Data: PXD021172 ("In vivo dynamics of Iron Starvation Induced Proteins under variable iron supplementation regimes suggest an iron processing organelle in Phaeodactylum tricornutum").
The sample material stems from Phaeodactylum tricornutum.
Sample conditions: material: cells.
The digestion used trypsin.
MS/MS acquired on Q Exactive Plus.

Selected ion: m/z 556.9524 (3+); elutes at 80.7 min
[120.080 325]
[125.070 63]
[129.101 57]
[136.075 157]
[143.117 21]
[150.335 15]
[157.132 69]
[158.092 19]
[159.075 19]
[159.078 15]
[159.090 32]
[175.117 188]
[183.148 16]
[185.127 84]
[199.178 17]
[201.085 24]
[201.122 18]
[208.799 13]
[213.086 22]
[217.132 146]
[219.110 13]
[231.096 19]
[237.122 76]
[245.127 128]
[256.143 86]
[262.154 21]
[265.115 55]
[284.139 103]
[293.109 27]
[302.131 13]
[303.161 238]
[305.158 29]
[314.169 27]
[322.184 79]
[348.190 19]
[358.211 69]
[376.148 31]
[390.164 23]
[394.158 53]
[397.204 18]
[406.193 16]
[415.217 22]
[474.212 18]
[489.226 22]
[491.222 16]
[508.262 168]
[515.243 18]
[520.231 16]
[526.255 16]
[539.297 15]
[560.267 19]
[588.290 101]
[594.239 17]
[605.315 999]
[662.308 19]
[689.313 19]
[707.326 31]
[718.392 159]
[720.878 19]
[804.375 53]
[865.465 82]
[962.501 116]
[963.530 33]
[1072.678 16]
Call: LAETYEPFLPWFR
Est. probability: 0.99
Formula: C83H113N17O20
Share of listed intensity explained: 85%
Bonds covered: 10 of 12
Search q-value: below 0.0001
Source protein: Protein fucoxanthin chlorophyll a/c protein (PTTT1_LOCUS15975, A0A8J9X5E0)
Taxon: Phaeodactylum tricornutum
Stretches of unproven order: L1-A2, Y5-E6
Fragment ions:
[120.080 325] immonium F
[125.070 63] ?
[129.101 57] ?
[136.075 157] immonium Y
[143.117 21] ?
[150.335 15] ?
[157.132 69] a2
[158.092 19] y1-NH3
[159.075 19] ?
[159.078 15] ?
[159.090 32] immonium W
[175.117 188] y1
[183.148 16] ?
[185.127 84] b2
[199.178 17] ?
[201.085 24] AE internal
[201.122 18] ?
[208.799 13] ?
[213.086 22] ET-H2O internal
[217.132 146] PF-CO internal
[219.110 13] ?
[231.096 19] ET internal
[237.122 76] TY-CO internal
[245.127 128] PF internal
[256.143 86] PW-CO internal
[262.154 21] ?
[265.115 55] TY internal
[284.139 103] PW internal
[293.109 27] YE internal
[302.131 13] AET internal
[303.161 238] y4 2+
[305.158 29] y2-NH3
[314.169 27] b3
[322.184 79] y2
[348.190 19] ?
[358.211 69] PFL internal
[376.148 31] ETY-H2O internal
[390.164 23] YEP internal
[394.158 53] ETY internal
[397.204 18] b4-H2O
[406.193 16] ?
[415.217 22] b4
[474.212 18] ?
[489.226 22] ?
[491.222 16] ?
[508.262 168] y3
[515.243 18] ?
[520.231 16] ?
[526.255 16] ?
[539.297 15] ?
[560.267 19] b5-H2O
[588.290 101] y4-NH3
[594.239 17] ?
[605.315 999] y4
[662.308 19] ?
[689.313 19] b6-H2O
[707.326 31] b6
[718.392 159] y5
[720.878 19] ?
[804.375 53] b7
[865.465 82] y6
[962.501 116] ?
[963.530 33] ?
[1072.678 16] ?